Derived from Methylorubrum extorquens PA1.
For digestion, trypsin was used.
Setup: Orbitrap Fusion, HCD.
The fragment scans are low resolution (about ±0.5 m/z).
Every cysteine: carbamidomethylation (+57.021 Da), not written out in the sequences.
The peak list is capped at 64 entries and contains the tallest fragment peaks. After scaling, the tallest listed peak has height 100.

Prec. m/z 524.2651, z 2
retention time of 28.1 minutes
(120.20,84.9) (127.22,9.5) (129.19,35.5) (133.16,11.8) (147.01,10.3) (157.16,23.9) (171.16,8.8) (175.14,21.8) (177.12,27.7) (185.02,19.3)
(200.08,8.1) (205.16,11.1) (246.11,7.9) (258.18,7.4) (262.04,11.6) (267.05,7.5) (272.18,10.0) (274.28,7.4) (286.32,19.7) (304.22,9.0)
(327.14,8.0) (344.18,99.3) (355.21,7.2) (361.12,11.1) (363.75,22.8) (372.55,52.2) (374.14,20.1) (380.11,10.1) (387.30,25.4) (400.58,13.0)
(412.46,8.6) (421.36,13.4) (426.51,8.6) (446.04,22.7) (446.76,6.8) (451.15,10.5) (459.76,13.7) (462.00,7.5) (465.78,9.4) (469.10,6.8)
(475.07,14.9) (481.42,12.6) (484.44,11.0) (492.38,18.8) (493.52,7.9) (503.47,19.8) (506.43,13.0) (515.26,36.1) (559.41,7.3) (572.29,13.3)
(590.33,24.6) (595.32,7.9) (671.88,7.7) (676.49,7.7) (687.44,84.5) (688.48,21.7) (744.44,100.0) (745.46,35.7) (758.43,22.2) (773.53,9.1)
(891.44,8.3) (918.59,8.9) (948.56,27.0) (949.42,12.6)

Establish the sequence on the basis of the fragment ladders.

The precursor sits at m/z 524.2651 with charge 2+, so the neutral mass is 1046.516 Da.

y-ion ladder, read starting at the C-terminus, from H2O plus a proton (19.018):
y1 175.14: +156.12 = R
y2 246.11: +70.97 = A
y3 374.14: +128.03 = K/Q
y5 590.33: +216.19 = a gap (could be D + T, or E + S, in either order)
y6 687.44: +97.11 = P
y7 744.44: +57.00 = G
y8 891.44: +147.00 = F
y9 948.56: +57.12 = G
Subtract the last y ion from the whole peptide (MH+): 98.96 = V

Starting from a proton (1.007), the b series reads from the N-terminus:
b? 157.16: +156.15 = a gap (could be R, or G + V, in either order)
b? 304.22: +147.06 = F
b? 361.12: +56.90 = G

Result: VGFGP[216.19 Da](K/Q)AR, incomplete where a mass is shown.

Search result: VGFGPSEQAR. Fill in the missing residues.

216.19: SE, 216.075 by calculation
The whole peptide comes to 1046.515 Da, against 1046.516 measured.

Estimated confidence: 0.99
Peaks accounted for: y1 175.14, y2 246.11, y3 374.14, y5 590.33, y6 687.44, y6^2 344.18, y7 744.44, y7^2 372.55, y8 891.44, y9 948.56, y9^2 475.07, b2 157.16, b3 304.22, b4 361.12, y5-H2O 572.29, a2 129.19, precursor-H2O^2 515.26, imm(F) 120.20, y6 isotope 688.48, y7 isotope 745.46, y9 isotope 949.42